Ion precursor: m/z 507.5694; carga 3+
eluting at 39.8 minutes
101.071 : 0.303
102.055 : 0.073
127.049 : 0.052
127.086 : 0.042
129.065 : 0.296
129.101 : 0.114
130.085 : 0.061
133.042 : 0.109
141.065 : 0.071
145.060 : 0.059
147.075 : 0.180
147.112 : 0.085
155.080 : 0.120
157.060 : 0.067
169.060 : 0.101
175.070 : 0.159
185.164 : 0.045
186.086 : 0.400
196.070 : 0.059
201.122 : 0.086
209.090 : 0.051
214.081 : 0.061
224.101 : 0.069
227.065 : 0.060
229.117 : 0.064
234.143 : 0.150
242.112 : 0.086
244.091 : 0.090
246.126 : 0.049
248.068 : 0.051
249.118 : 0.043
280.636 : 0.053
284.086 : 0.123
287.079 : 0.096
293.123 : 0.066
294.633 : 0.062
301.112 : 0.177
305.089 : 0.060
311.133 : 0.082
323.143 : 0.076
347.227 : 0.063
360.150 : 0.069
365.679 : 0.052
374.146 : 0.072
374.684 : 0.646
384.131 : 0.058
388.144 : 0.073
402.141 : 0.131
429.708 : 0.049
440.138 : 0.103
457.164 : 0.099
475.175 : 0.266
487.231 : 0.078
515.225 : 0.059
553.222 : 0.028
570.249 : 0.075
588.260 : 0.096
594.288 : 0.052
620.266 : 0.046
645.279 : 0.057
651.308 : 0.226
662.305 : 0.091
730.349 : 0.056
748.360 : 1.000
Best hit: SSGQDLGQPGSC(cam)LSK (very strong)
Calculated monoisotopic mass: 1519.6937 Da
Precursor error: -4.8 ppm
Matched intensity: 76%
Bond coverage: 11 of 14
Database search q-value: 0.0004
Neutral mass: 1519.686 Da
Stretches of unproven order: G3-Q4, S11-C12
Ion assignments: immonium Q (101.071), SG-H2O internal (127.049), PG-CO internal (127.086), y1-H2O (129.101), y1-NH3 (130.085), immonium C(cam) (133.042), SG internal (145.060), a2 (147.075), y1 (147.112), PG internal (155.080), b2-H2O (157.060), b2 (175.070), GQ internal (186.086), LS internal (201.122), b3-H2O (214.081), PGS-H2O internal (224.101), DL internal (229.117), y2 (234.143), PGS internal (242.112), QD internal (244.091), SC(cam) internal (248.068), GSC(cam)-H2O internal (287.079), GQD internal (301.112), GSC(cam) internal (305.089), y3 (347.227), b4 (360.150), y7-H2O^2 (365.679), y7^2 (374.684), SGQD internal (388.144), PGSC(cam) internal (402.141), y8-H2O^2 (429.708), b5-H2O (457.164), b5 (475.175), PGSC(cam)L internal (515.225), b6-H2O (570.249), b6 (588.260), y5 (594.288), b7 (645.279), y6 (651.308), y7-H2O (730.349), y7 (748.360)

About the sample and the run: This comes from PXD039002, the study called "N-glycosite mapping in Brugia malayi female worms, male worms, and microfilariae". organism=Brugia malayi. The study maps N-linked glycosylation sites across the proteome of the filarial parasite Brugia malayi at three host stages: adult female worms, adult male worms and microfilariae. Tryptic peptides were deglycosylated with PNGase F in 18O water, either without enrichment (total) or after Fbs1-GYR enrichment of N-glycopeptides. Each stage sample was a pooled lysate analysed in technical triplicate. Protein digestion was performed with trypsin. Instrument: Q Exactive, HCD.